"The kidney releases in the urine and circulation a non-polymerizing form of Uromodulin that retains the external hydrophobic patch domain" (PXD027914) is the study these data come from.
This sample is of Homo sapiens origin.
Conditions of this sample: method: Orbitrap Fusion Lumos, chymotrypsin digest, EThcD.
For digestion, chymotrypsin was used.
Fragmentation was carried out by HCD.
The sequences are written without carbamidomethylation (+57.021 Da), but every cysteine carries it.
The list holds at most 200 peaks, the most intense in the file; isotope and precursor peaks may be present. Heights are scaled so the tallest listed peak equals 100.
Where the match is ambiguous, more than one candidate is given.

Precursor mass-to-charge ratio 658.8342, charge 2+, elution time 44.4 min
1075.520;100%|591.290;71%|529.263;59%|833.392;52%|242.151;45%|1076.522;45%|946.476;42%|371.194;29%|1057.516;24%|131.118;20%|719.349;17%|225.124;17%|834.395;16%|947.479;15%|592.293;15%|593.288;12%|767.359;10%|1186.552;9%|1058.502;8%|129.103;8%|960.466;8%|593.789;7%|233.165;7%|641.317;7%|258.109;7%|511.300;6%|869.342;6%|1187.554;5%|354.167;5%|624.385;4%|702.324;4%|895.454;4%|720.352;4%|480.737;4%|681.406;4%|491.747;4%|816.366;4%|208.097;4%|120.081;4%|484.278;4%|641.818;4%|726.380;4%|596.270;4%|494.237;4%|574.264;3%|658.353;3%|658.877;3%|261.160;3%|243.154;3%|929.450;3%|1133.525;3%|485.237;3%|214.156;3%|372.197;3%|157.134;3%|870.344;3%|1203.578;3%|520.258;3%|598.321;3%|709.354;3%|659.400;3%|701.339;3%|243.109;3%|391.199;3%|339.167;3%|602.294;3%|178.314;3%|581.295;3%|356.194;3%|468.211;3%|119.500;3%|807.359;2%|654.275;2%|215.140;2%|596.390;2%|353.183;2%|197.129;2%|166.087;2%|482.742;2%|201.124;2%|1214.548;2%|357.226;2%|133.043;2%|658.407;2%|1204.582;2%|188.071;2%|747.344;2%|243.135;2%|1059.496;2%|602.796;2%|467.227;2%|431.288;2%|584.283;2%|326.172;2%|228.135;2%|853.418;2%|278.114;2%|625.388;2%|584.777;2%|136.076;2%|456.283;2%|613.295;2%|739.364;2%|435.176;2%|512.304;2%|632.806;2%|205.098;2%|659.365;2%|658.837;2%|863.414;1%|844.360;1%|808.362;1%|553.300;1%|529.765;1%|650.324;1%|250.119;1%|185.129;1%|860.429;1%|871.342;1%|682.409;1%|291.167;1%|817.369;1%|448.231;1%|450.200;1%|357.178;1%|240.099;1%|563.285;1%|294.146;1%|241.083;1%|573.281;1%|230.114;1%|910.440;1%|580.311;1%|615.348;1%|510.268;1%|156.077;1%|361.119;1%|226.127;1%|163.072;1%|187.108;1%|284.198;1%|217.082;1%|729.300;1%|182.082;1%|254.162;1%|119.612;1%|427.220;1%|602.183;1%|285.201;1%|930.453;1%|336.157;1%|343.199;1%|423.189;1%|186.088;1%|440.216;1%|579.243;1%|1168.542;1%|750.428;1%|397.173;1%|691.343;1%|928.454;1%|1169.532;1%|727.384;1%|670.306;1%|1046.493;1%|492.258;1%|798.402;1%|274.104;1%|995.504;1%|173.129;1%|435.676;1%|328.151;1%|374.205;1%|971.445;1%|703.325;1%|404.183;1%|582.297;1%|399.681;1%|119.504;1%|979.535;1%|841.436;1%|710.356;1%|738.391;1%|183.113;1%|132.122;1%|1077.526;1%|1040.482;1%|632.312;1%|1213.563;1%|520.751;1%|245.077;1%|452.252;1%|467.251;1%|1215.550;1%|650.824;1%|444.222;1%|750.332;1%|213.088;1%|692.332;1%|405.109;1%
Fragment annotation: 166.087 = y1 +F | 494.237 = y4 +RDG | 591.290 = y5 +P | 719.349 = y6 +Q | 833.392 = y7 +N | 946.476 = y8 +L | 1075.520 = y9 +E | 1203.578 = y10 +Q | 602.294 = y10++ | 242.151 = b2 +LQ | 371.194 = b3 +E | 484.278 = b4 +L | 598.321 = b5 +N | 726.380 = b6 +Q | 979.535 = b8 +PR | 205.098 = y2-H2O | 573.281 = y5-H2O | 574.264 = y5-NH3 | 701.339 = y6-H2O | 702.324 = y6-NH3 | 816.366 = y7-NH3 | 929.450 = y8-NH3 | 1057.516 = y9-H2O | 1058.502 = y9-NH3 | 529.263 = y9-H2O++ | 1186.552 = y10-NH3 | 593.288 = y10-H2O++ | 225.124 = b2-NH3 | 353.183 = b3-H2O | 354.167 = b3-NH3 | 467.251 = b4-NH3 | 580.311 = b5-H2O | 581.295 = b5-NH3 | 709.354 = b6-NH3 | 214.156 = a2 | 343.199 = a3 | 456.283 = a4 | 650.324 = prec-NH3++ | 658.837 = prec++ | 215.140 = int(EL-CO) | 228.135 = int(LN) | 230.114 = int(QE-CO) | 240.099 = int(QE-H2O) | 243.109 = int(NQ) | 243.135 = int(EL) | 254.162 = int(PR) | 258.109 = int(QE) | 339.167 = int(ELN-H2O) | 356.194 = int(LNQ) | 357.178 = int(ELN) | 485.237 = int(QELN) | 120.081 = imm(F) | 226.127 = b2-NH3 isotope | 243.154 = b2 isotope | 372.197 = b3 isotope | 529.765 = y9-H2O++ isotope | 582.297 = b5-NH3 isotope | 592.293 = y5 isotope | 593.789 = y10-H2O++ isotope | 602.796 = y10++ isotope | 650.824 = prec-NH3++ isotope | 703.325 = y6-NH3 isotope | 710.356 = b6-NH3 isotope | 720.352 = y6 isotope | 727.384 = b6 isotope | 817.369 = y7-NH3 isotope | 834.395 = y7 isotope | 930.453 = y8-NH3 isotope | 947.479 = y8 isotope | 1059.496 = y9-NH3 isotope | 1076.522 = y9 isotope | 1077.526 = y9 2nd isotope | 1187.554 = y10-NH3 isotope | 1204.582 = y10 isotope
Candidate: LQELNQPRDGF
Conf.: near certain, 99%
Formula: C57H89N17O19 | Theoretical neutral mass: 1315.6521 Da | Error: +1.4 ppm | Matched intensity: 73% | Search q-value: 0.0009 | Observed mass: 1315.654 Da | Order not fixed by the main ion series: D9-G10